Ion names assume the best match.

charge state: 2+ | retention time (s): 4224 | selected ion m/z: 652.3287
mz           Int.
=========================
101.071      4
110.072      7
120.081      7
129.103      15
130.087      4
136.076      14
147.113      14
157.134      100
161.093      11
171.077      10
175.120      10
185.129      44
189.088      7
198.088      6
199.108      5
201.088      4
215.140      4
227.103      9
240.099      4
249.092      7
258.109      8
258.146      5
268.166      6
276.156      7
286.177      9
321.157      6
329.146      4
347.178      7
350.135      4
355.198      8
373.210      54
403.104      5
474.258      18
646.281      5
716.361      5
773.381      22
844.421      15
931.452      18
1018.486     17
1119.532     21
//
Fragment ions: y1 = 147.113; y2 = 276.156; y4 = 474.258; y6 = 716.361; y7 = 773.381; y8 = 844.421; y10 = 1018.486; y11 = 1119.532; b2 = 185.129; b3 = 286.177; b4 = 373.210; b10 = 931.452; y1-H2O = 129.103; y1-NH3 = 130.087; y2-H2O = 258.146; b3-H2O = 268.166; b4-H2O = 355.198; a2 = 157.134; int TS-CO = 161.093; int TS-H2O = 171.077; int TS = 189.088; int TP = 199.108; int IT = 215.140; int PE = 227.103; immonium Q = 101.071
Rank 1: AITSSAGNQTPEK
Assignment confidence: 0.99
Other contenders: none
Modified residues: none
Formula: C53H90N16O22
Explained intensity: 82%
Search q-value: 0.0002
Observed mass: 1302.643 Da

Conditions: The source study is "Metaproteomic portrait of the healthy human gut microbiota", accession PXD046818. Experimental condition: organism: human gut metagenome; material: feces; clinical group: healthy. Proteins were digested with trypsin. MS instrument: orbitrap | fragmentation: HCD.